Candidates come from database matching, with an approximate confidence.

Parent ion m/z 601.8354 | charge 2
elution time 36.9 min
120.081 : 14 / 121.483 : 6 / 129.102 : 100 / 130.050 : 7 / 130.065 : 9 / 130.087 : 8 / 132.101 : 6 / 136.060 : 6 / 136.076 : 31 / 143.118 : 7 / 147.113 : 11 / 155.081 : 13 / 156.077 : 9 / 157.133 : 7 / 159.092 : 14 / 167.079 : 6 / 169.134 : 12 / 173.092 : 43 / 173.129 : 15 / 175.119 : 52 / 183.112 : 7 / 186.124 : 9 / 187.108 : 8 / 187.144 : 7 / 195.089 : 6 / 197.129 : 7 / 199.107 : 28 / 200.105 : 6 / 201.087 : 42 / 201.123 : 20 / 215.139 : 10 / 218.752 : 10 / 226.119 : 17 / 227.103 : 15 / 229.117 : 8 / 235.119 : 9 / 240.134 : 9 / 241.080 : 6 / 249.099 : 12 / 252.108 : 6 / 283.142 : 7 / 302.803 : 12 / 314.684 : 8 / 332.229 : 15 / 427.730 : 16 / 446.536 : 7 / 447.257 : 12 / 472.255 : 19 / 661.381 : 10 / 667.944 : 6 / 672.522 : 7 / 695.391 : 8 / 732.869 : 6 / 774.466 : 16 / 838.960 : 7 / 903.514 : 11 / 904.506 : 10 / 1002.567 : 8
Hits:
- AEVELTIDGKK - very strong, 99%
Modified residues: none | Calculated monoisotopic mass: 1201.6554 Da | Explained intensity: 33% | Backbone bonds with an ion: 7 of 10 | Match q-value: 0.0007 | Measured neutral mass: 1201.656 Da | Specificity: one end was not made by the enzyme | Residues the ladder does not order: A1-E2, T6-I7, G9-K10
Ions assigned: y1 at 147.113, y3 at 332.229, y4 at 447.257, y6 at 661.381, y7 at 774.466, y8 at 903.514, b2 at 201.087, y1-H2O at 129.102, y1-NH3 at 130.087, a2 at 173.092

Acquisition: Conditions of this sample: material: conidial surface peptides (trypsin shaving); medium: potato dextrose agar. Cleaved with trypsin. Analysis was carried out on Q Exactive HF.